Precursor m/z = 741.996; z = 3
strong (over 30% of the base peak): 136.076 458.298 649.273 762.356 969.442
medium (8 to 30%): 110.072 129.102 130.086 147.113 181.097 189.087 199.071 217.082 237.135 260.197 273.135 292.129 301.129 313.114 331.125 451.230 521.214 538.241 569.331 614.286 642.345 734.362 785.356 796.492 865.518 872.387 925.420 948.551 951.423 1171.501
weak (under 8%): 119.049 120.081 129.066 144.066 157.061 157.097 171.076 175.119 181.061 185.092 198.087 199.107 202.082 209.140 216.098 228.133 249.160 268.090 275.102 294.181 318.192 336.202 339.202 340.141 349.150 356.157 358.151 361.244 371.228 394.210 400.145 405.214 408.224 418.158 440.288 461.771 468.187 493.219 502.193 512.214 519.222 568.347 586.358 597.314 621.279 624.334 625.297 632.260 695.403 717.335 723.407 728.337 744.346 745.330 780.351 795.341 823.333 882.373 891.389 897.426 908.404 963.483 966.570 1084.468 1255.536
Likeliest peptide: HYGYQLYQSDPSGNYGGW(+3.99)K
Conf.: 0.90
Theoretical neutral mass: 2222.9657 Da
Matched intensity: 63%
Bond coverage: 15 of 18
Interpreted peaks:
136.076 → imm Y
969.442 → y9
762.356 → b6
649.273 → b5
872.387 → y8
110.072 → imm H
451.230 → y4
147.113 → y1
301.129 → b2
785.356 → y7
292.129 → YQ internal
925.420 → b7
734.362 → a6
129.102 → y1-H2O
313.114 → QSD-H2O internal
521.214 → b4
130.086 → y1-NH3
951.423 → y9-H2O
273.135 → a2
1171.501 → y11
331.125 → QSD internal
216.098 → QS internal
394.210 → y3
1255.536 → b10
897.426 → a7
185.092 → PS internal
157.097 → PS-CO internal
745.330 → b6-NH3
198.087 → QS-H2O internal
356.157 → y6-NH3^2
1084.468 → y10
340.141 → b3-H2O
728.337 → y6
358.151 → b3
349.150 → GYQ internal
468.187 → YGGW(+3.99) internal
405.214 → YQL internal
493.219 → a4
621.279 → a5
519.222 → PSGNY internal
512.214 → YGYQ internal
744.346 → b6-H2O

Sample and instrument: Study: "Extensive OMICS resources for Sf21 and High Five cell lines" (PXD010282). The study covers Spodoptera frugiperda and Trichoplusia ni. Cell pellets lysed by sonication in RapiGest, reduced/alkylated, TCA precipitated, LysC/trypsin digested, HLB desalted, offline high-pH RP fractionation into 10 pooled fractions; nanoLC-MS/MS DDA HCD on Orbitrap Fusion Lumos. Recorded for this sample: strain: Sf21; material: cells; extract: tryptic peptides, high pH reversed-phase prefractionated; method: MaxQuant Andromeda peak list, HCD FTMS. The proteins were cleaved with trypsin. Multiply charged fragments may be listed at their singly charged m/z, since the data were charge-deconvoluted.